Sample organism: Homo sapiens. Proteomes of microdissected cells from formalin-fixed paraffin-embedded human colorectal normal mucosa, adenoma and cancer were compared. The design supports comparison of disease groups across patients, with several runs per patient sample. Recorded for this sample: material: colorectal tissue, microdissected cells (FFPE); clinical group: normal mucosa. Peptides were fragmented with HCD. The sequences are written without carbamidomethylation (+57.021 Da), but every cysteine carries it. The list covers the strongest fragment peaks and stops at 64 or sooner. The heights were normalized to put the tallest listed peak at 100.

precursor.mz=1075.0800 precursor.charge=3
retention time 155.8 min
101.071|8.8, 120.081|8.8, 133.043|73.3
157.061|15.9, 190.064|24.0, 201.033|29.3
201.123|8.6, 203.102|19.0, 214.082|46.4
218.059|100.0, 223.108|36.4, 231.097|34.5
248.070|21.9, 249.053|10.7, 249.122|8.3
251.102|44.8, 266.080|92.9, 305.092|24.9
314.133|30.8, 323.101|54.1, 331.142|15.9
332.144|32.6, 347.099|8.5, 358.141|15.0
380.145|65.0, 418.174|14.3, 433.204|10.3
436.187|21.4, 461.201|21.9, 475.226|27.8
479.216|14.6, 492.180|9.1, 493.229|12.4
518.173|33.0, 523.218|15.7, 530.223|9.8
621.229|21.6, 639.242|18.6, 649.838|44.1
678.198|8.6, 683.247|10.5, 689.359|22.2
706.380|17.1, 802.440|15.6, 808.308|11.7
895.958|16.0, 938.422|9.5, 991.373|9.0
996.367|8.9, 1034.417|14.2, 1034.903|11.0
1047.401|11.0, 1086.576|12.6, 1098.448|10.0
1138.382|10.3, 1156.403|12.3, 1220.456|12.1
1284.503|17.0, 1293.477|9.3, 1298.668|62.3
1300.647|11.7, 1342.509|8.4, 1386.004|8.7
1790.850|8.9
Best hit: TETFCPMECPPNSHYELCADTCSLGCS
Probability: 90%
Modifications: only the fixed ones | Precursor mass error: +0.5 ppm | Bond coverage: 12 of 26 | Protein match: IgGFc-binding protein (FCGBP, Q9Y6R7) | Protein positions: 1524-1550 | Organism: Homo sapiens | Precursor neutral mass: 3222.218 Da | Residues whose order the peaks leave open: T1-E2, P6-E8, P10-D20, C26-S27
Ions assigned: 266.08: y2+; 323.10: y3+; 436.19: y4+; 523.22: y5+; 683.25: y6+; 1034.42: y18++; 231.10: b2+; 332.14: b3+; 479.22: b4+; 639.24: b5+; 996.37: b8+; 1156.40: b9+; 1220.46: b20++; 248.07: y2-H2O+; 305.09: y3-H2O+; 418.17: y4-H2O+; 314.13: b3-H2O+; 461.20: b4-H2O+; 621.23: b5-H2O+; 1138.38: b9-H2O+; 1342.51: b22-NH3++; 1386.00: b23-NH3++; 203.10: a2+; 331.14: int LGC; 347.10: int CAD; 358.14: int PME; 518.17: int CPME; 120.08: imm F; 133.04: imm C(cam)